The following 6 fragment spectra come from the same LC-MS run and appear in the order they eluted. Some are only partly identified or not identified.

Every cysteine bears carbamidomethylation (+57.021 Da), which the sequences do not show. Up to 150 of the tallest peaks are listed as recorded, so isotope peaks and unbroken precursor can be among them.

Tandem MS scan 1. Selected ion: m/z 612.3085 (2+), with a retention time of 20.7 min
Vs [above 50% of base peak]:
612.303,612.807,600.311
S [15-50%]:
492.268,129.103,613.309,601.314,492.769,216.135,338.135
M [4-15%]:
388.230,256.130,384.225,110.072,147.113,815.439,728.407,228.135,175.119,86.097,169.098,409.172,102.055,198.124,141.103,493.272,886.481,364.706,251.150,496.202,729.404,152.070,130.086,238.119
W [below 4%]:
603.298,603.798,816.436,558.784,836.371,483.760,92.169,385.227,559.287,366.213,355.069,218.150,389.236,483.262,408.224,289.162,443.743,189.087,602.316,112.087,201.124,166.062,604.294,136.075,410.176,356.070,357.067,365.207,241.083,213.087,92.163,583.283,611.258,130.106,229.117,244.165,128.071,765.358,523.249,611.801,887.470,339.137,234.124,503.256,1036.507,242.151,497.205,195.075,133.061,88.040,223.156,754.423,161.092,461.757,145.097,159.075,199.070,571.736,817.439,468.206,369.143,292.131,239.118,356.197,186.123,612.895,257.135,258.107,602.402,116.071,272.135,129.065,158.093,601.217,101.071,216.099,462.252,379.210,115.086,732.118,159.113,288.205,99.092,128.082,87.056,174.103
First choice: [-17.0265]-QEPASKPDVNR [confident, 99%]
Modified residues: cyclisation to pyroglutamate on the N-terminus
Chemical formula: C51H82N16O19
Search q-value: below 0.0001
Ion assignments:
175.119,y1+
289.162,y2+
388.230,y3+
503.256,y4+
600.311,y5+
728.407,y6+
364.706,y6++
815.439,y7+
408.224,y7++
886.481,y8+
443.743,y8++
492.268,y9++
241.083,b2+
338.135,b3+
409.172,b4+
496.202,b5+
158.093,y1-NH3+
272.135,y2-NH3+
583.283,y5-NH3+
356.197,y6-NH3++
483.262,y9-H2O++
213.087,a2+
603.298,p-H2O++
612.303,p++
141.103,int PA-CO
159.075,int AS
169.098,int PA
198.124,int SK-H2O
216.135,int SK
238.119,int PAS-H2O
256.130,int PAS
384.225,int PASK
87.056,N immonium
88.040,D immonium
101.071,Q immonium
102.055,E immonium
112.087,R-NH3 immonium
257.135,int PAS isotope
339.137,b3+ isotope
365.207,y6++ isotope
385.227,int PASK isotope
389.236,y3+ isotope
410.176,b4+ isotope
492.769,y9++ isotope
493.272,y9++ 2nd isotope
497.205,b5+ isotope
601.314,y5+ isotope
602.316,y5+ 2nd isotope
603.798,p-H2O++ isotope
612.807,p++ isotope
613.309,p++ 2nd isotope
729.404,y6+ isotope
816.436,y7+ isotope
817.439,y7+ 2nd isotope

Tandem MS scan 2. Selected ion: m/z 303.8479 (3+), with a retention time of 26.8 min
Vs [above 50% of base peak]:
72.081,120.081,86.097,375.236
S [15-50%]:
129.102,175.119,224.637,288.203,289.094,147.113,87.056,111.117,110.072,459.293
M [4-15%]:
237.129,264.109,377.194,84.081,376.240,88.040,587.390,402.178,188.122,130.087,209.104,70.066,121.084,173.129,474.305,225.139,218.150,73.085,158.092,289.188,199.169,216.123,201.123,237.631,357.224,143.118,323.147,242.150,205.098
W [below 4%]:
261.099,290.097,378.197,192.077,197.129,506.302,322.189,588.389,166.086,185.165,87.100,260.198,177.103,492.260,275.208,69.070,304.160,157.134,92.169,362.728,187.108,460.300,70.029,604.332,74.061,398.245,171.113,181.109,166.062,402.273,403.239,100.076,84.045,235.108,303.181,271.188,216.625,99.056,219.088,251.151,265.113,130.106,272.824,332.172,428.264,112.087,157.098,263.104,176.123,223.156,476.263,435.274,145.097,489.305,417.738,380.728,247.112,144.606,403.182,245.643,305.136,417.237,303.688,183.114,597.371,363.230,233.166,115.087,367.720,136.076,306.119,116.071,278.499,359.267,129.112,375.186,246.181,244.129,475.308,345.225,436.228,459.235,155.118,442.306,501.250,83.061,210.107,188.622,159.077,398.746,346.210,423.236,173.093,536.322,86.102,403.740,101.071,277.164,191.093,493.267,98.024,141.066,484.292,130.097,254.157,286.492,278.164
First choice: NAHLVSLR [confident, 99%]
Modified residues: none
Chemical formula: C39H68N14O11
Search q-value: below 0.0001
Ion assignments:
175.119,y1+
288.203,y2+
144.606,y2++
375.236,y3+
188.122,y3++
474.305,y4+
587.390,y5+
362.728,y6++
398.245,y7++
323.147,b3+
436.228,b4+
357.224,y3-H2O+
306.119,b3-NH3+
87.056,a1+
158.092,a2+
173.129,int SL-CO
181.109,int AH-CO
183.114,int SL-H2O
187.108,int VS
201.123,int SL
209.104,int AH
223.156,int HL-CO
251.151,int HL
322.189,int AHL
72.081,V immonium
86.097,L/I immonium
110.072,H immonium
112.087,R-NH3 immonium
129.112,R immonium
73.085,V immonium isotope
87.100,L/I immonium isotope
176.123,y1+ isotope
188.622,y3++ isotope
210.107,int AH isotope
363.230,y6++ isotope
376.240,y3+ isotope
398.746,y7++ isotope
475.308,y4+ isotope
588.389,y5+ isotope

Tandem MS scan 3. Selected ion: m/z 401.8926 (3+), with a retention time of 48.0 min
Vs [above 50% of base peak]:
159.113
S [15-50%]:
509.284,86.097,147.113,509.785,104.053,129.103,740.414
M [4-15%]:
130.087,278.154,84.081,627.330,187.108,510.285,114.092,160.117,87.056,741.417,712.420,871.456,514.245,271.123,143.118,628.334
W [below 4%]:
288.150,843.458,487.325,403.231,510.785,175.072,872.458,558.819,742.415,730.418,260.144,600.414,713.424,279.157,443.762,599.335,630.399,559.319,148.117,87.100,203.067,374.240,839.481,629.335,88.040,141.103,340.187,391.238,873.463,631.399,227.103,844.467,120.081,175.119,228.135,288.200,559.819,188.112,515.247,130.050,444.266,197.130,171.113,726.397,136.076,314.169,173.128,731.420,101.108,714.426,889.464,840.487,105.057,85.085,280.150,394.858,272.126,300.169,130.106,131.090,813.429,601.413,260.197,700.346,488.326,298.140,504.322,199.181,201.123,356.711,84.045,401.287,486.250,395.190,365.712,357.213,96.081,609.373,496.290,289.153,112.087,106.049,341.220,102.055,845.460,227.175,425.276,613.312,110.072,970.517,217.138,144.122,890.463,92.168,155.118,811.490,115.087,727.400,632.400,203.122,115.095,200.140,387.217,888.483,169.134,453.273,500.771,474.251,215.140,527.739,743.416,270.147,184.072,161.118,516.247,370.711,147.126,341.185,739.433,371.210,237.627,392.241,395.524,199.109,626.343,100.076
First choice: VSLSSQLNDIK [fairly confident, 90%]
Modified residues: none
Chemical formula: C51H90N14O19
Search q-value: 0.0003
Ion assignments:
147.113,y1+
260.197,y2+
730.418,y6+
365.712,y6++
509.284,y9++
187.108,b2+
387.217,b4+
474.251,b5+
129.103,y1-H2O+
130.087,y1-NH3+
357.213,y3-H2O+
500.771,y9-NH3++
159.113,a2+
173.128,int SL-CO
175.072,int SS
200.140,int LN-CO
201.123,int SL
228.135,int LN
84.045,Q-NH3 immonium
84.081,K-NH3 immonium
86.097,L/I immonium
87.056,N immonium
88.040,D immonium
101.108,K immonium
85.085,K-NH3 immonium isotope
87.100,L/I immonium isotope
130.106,y1-H2O+ isotope
131.090,y1-NH3+ isotope
148.117,y1+ isotope
160.117,a2+ isotope
161.118,a2+ 2nd isotope
188.112,b2+ isotope
509.785,y9++ isotope
510.285,y9++ 2nd isotope
510.785,y9++ 3rd isotope
731.420,y6+ isotope

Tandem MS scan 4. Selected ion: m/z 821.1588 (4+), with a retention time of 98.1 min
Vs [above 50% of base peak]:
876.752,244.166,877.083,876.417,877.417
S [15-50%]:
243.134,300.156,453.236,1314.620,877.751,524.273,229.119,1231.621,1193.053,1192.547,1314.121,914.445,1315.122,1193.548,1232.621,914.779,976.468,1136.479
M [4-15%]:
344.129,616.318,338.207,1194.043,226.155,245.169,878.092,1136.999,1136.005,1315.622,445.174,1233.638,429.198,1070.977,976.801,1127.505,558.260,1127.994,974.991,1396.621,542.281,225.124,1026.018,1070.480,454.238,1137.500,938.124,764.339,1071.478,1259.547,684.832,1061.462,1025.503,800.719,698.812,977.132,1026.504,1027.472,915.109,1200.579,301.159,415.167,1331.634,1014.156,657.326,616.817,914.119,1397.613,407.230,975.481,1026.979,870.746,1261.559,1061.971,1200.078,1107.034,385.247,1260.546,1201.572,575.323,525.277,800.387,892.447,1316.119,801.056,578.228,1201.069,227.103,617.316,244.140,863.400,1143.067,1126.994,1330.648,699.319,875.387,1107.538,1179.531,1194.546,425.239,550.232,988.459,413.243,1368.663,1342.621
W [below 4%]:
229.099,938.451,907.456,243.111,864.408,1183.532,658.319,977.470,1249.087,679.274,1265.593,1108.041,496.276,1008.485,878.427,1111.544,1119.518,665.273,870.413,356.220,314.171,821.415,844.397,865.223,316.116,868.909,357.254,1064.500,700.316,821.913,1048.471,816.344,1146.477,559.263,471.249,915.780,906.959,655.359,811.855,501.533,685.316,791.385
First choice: ELLDALPMDAYTHGCILHPELTTDSMIPK [confident, 99%]
Modified residues: only the fixed ones
Chemical formula: C144H229N35O46S3
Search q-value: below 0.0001
Ion assignments:
244.166,y2+
357.254,y3+
575.323,y5+
791.385,y7+
892.447,y8+
1231.621,y11+
616.318,y11++
1368.663,y12+
684.832,y12++
974.991,y17++
1025.503,y18++
1107.034,y19++
1200.078,y21++
800.387,y21+++
1265.593,y22++
1314.121,y23++
876.417,y23+++
914.119,y24+++
243.134,b2+
356.220,b3+
471.249,b4+
542.281,b5+
655.359,b6+
226.155,y2-H2O+
225.124,b2-H2O+
338.207,b3-H2O+
453.236,b4-H2O+
524.273,b5-H2O+
227.103,int PE
229.099,int PM
229.119,int LD
300.156,int LDA
344.129,int PMD
413.243,int LLDA
415.167,int PMDA
578.228,int PMDAY
679.274,int PMDAYT
244.140,b2+ isotope
245.169,y2+ isotope
301.159,int LDA isotope
454.238,b4-H2O+ isotope
525.277,b5-H2O+ isotope
616.817,y11++ isotope
617.316,y11++ 2nd isotope
800.719,y21+++ isotope
801.056,y21+++ 2nd isotope
876.752,y23+++ isotope
877.083,y23+++ 2nd isotope
877.417,y23+++ 3rd isotope
914.445,y24+++ isotope
914.779,y24+++ 2nd isotope
915.109,y24+++ 3rd isotope
1107.538,y19++ isotope
1108.041,y19++ 2nd isotope
1200.579,y21++ isotope
1232.621,y11+ isotope
1314.620,y23++ isotope
1315.122,y23++ 2nd isotope
1315.622,y23++ 3rd isotope

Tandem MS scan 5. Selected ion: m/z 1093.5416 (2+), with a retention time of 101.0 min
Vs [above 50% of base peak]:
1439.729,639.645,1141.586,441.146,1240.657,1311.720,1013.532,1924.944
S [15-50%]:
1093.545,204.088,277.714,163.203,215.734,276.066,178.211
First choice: SSADCLIQAVQGEGFLSLYK [fairly confident, 90%]
Modified residues: only the fixed ones
Chemical formula: C96H152N24O32S
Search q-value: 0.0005
Ion assignments:
1013.532,y9+
1141.586,y10+
1240.657,y11+
1093.545,p++
276.066,int DC

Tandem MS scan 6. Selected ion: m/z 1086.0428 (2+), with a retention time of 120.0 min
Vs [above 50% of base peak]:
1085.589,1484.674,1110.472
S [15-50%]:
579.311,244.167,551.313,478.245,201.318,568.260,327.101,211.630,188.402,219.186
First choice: [-17.0265]-QLSPGIIQQLLSCSCQMPK [tentative, 60%]; else other [tentative, 40%]
Ion assignments:
244.167,y2+
1110.472,y9+
579.311,b6+

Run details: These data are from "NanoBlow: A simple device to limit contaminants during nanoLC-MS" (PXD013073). Sample source (organism): Mus musculus. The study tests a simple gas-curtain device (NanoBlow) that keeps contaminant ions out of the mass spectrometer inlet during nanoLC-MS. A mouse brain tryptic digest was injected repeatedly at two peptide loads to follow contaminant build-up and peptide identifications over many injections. Whole mouse brain lysed in SDC, reduced/alkylated, trypsin digested, HLB-SPE cleanup; Easy-nLC 1000 with 7 cm C18-AQ column, 12 or 120 min gradients, Q Exactive positive mode, top-15 DDA HCD. Sample details: material: brain tryptic digest; dose: 100 ng peptide injected. Cleaved with trypsin. MS2 spectra: HCD, acquired on Q Exactive.